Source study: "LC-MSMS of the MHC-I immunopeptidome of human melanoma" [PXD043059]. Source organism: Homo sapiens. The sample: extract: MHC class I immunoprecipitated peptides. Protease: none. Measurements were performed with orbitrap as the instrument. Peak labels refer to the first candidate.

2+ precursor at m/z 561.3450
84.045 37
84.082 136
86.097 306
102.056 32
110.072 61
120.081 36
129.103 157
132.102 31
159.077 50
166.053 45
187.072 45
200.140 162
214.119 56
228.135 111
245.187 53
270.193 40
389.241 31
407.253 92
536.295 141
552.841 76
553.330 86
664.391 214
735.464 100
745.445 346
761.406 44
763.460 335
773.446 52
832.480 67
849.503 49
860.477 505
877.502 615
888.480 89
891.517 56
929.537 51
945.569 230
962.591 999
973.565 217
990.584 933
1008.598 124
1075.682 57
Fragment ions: 132.102 = y1, 245.187 = y2, 270.193 = b2, 407.253 = b3, 536.295 = b4, 664.391 = b5, 763.460 = b6, 877.502 = b7, 990.584 = b8, 389.241 = b3-18, 745.445 = b6-18, 860.477 = b7-17, 973.565 = b8-17, 735.464 = a6, 849.503 = a7, 962.591 = a8, 200.140 = internal NI-28, 214.119 = internal VN, 228.135 = internal NI, 84.045 = immonium E-18, 84.082 = immonium K-17, 86.097 = immonium L/I, 102.056 = immonium E, 110.072 = immonium H
Candidate peptides:
  RLHEKVNII (prob. 0.99)
PTMs: none; Theoretical neutral mass: 1120.6717 Da; Error: +3.4 ppm; Share of listed intensity explained: 82%; Backbone bonds with an ion: 7 of 8; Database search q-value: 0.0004; Protein: Septin-7 (SEPTIN7, Q16181)